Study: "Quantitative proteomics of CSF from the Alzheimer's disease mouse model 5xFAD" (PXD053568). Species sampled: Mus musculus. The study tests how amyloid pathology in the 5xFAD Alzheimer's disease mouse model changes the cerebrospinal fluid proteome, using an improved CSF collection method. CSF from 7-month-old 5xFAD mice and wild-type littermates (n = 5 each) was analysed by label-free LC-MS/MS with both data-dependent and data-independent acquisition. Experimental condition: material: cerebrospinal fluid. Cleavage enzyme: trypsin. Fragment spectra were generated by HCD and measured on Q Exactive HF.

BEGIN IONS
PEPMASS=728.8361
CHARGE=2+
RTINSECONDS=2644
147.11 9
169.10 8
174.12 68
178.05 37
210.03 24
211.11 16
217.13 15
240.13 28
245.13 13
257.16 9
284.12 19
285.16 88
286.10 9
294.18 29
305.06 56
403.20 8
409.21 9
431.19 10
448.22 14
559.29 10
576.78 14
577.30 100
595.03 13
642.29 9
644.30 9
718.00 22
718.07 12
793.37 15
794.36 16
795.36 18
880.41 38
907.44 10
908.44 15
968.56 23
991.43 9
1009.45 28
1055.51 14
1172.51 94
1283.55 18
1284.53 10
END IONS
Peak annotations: y1+ 147.11, y2+ 294.18, y3+ 409.21, y5+ 577.30, y7+ 793.37, y8+ 880.41, y9+ 1009.45, y10+ 1172.51, b2+ 285.16, b3+ 448.22, y5-H2O+ 559.29, y9-H2O+ 991.43, y11-NH3+ 1283.55, b3-NH3+ 431.19, a2+ 257.16, internal PA 169.10, internal PAD 284.12
Hits:
1. (+57.02)-VQYESSEPADFK | leaning
Measured neutral mass: 1455.658 Da